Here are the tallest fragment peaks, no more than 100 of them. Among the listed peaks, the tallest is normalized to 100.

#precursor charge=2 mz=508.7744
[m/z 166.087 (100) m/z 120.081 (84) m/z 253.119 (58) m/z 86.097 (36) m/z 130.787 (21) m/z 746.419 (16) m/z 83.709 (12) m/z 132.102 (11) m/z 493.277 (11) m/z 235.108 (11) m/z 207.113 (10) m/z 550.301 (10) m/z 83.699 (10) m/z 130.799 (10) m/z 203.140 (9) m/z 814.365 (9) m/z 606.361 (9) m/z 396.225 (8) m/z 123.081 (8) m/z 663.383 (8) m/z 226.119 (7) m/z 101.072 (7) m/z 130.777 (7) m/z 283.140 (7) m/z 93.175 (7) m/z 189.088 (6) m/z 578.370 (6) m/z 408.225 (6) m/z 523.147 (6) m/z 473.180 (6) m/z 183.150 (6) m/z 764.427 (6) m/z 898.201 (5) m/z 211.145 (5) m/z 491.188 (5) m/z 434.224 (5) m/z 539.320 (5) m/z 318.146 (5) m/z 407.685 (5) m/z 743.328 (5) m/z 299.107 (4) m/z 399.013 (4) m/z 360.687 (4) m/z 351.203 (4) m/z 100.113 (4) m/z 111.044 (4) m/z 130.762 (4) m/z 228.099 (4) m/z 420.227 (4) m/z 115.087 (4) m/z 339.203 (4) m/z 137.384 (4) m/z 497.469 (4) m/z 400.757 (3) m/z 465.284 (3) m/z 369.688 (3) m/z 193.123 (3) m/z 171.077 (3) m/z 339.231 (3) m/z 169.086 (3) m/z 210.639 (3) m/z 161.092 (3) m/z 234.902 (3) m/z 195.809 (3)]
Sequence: LPQGPLGTSF
Posterior probability: 99%
Modifications: none | Matched intensity: 63% | Cleavages seen: 8 of 9 | Source protein: Thioredoxin-interacting protein (TXNIP, Q9H3M7) | Protein positions: 105-114 | Taxon: Homo sapiens
Fragment assignments: 86.097 -> imm(L/I); 101.072 -> imm(Q); 120.081 -> imm(F); 161.092 -> int(TS-CO); 166.087 -> y1; 171.077 -> int(TS-H2O); 183.150 -> a2; 189.088 -> int(TS); 211.145 -> b2; 226.119 -> int(PQ); 235.108 -> y2-H2O; 253.119 -> y2; 283.140 -> int(PQG); 339.203 -> b3; 396.225 -> b4; 465.284 -> a5; 493.277 -> b5; 550.301 -> int(PQGPLG); 578.370 -> a6; 606.361 -> b6; 663.383 -> b7; 746.419 -> b8-H2O; 764.427 -> b8

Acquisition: Sample origin: Homo sapiens. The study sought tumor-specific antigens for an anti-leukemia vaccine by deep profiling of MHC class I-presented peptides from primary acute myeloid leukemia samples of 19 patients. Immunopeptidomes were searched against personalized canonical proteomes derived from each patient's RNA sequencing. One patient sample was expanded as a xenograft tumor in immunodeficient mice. Recorded for this sample: material: leukemic blasts; clinical group: acute myeloid leukemia; extract: MHC class I peptides. Peptides analyzed as is, no protease digest. Spectrometer: Q Exactive HF.